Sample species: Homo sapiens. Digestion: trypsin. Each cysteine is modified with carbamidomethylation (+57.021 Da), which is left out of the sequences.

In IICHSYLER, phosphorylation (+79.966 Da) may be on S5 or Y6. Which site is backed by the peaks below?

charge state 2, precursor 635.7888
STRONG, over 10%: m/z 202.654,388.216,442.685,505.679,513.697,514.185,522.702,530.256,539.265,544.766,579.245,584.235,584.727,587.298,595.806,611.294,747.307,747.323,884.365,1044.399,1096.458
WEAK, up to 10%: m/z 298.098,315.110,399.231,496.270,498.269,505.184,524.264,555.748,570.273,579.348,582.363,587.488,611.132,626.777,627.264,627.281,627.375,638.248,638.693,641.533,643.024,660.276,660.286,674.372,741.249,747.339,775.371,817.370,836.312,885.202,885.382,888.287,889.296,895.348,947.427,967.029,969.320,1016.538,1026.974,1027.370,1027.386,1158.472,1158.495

site: Y6 | peptide: IICHSY(ph)LER. Putting the modification on Y6 matches b5 at 611.294 and y4 at 660.276; putting it on S5 does not.

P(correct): 99%
Labelled peaks:
- CH internal, 298.098
- y3-18, 399.231
- y6^2+, 442.685
- a4, 496.270
- y7-18^2+, 513.697
- y7-17^2+, 514.185
- y7^2+, 522.702
- b4, 524.264
- y8^2+, 579.245
- b5, 611.294
- precursor-18^2+, 626.777
- precursor-17^2+, 627.281
- y4, 660.276
- y5, 747.307
- b6-18, 836.312
- y6, 884.365
- y7-17, 1027.370
- y7, 1044.399
- b8, 1096.458